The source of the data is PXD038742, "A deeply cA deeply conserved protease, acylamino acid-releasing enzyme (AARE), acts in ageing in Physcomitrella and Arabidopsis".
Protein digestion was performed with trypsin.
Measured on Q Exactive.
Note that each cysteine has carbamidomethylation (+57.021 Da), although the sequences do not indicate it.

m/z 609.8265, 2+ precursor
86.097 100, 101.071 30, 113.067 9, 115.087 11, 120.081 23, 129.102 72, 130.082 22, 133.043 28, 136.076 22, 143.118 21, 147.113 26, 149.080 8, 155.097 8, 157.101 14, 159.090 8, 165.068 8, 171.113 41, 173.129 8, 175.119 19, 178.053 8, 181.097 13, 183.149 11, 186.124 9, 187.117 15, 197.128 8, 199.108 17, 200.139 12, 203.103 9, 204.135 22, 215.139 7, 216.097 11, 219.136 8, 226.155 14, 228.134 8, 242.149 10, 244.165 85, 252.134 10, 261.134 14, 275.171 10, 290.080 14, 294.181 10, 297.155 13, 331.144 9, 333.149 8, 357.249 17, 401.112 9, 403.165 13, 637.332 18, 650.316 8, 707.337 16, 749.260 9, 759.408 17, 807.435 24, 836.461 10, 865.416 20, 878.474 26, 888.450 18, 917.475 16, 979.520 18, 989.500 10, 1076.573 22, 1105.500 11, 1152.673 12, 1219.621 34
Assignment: AAPTAGISFQAGK
Posterior probability: 99%
Modifications: none
Formula: C54H87N15O17
Calculated mass: 1217.6404 Da
Share of listed intensity explained: 36%
Cleavages seen: 8 of 12
Precursor neutral mass: 1217.638 Da
Residues the ladder does not order: G6-I7, S8-Q10
Peak identities:
86.097,Imm-L/I
101.071,Imm-Q
115.087,a2
120.081,Imm-F
129.102,y1-H2O
147.113,y1
186.124,y2-H2O
204.135,y2
242.149,AGI internal
275.171,y3
637.332,y6
807.435,y8
878.474,y9
979.520,y10
1076.573,y11